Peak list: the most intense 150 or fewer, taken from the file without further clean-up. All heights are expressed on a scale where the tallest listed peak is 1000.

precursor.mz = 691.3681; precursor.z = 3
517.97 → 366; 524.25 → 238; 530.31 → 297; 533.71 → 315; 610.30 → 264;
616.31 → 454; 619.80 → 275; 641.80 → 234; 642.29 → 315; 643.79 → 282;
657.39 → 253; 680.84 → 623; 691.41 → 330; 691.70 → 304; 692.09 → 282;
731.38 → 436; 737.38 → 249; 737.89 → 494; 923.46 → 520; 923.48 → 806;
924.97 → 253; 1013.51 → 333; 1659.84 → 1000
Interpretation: LIWWLGDEPLMTIDGGKK, highly likely
Chemical formula: C97H150N22O26S; Error: +0.6 ppm; Intensity explained: 34%; Bonds covered: 5 of 17; Neutral mass: 2071.082 Da
Peak assignments: 530.31 is y(10)(2+), 680.84 is y(13)(2+), 737.38 is y(14)(2+), 1659.84 is y(15), 923.46 is y(16)(2+), 1013.51 is b(8)

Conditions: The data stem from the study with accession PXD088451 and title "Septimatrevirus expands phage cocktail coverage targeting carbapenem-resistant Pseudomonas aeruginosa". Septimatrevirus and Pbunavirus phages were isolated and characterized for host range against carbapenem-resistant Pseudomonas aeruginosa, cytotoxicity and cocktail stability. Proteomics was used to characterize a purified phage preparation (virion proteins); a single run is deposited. Protease: trypsin. Acquired on timsTOF HT.